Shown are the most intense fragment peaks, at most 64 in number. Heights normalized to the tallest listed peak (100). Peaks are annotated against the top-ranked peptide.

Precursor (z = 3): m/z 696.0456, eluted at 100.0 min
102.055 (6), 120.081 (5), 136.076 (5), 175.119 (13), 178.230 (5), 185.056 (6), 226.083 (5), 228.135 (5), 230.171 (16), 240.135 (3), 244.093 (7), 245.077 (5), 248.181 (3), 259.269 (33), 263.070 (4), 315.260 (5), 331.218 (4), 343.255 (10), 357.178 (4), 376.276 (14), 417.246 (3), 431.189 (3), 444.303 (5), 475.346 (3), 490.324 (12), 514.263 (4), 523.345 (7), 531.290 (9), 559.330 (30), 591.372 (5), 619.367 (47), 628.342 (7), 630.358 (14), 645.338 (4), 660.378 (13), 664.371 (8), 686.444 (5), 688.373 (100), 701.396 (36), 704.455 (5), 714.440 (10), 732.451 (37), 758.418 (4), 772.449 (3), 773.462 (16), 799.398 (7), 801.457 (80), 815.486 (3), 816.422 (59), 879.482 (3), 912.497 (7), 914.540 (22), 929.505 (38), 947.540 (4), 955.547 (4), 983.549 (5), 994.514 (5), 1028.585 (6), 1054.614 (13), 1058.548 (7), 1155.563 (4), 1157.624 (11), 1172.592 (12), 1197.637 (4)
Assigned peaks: y1 at 175.119, y3 at 417.246, y4 at 531.290, y5 at 630.358, y6 at 701.396, y7 at 816.422, y8 at 929.505, y9 at 1058.548, y10 at 1172.592, b1 at 331.218, b2 at 444.303, b3 at 559.330, b4 at 688.373, b5 at 801.457, b6 at 914.540, b7 at 1028.585, b8 at 1157.624, y4-NH3 at 514.263, y7-NH3 at 799.398, y10-NH3 at 1155.563, a4 at 660.378, a5 at 773.462, internal-NE-H2O at 226.083, internal-IN at 228.135, internal-NE at 244.093, internal-DE at 245.077, internal-INE at 357.178, imm E at 102.055, tag ion at 230.171
Proposed sequence: [+229.1629]-TLDEIINELN[+0.9840]AVNLER [0.99]
PTMs: a TMT 6/10/11-plex tag on the N-terminus and deamidation on N10
Elemental formula: C87[13C]4H153N22[15N]O32
Monoisotopic mass: 2085.1157 Da
Mass error: -0.3 ppm
Explained intensity: 64%
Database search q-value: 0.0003
Measured neutral mass: 2085.115 Da

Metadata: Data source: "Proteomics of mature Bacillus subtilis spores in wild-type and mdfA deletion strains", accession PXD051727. This one is from Bacillus subtilis PY79. The sample: strain: PY79; material: mature spores; extract: high pH reversed-phase peptide fraction; fraction: 2. The proteins were cleaved with trypsin. MS used: Orbitrap Fusion.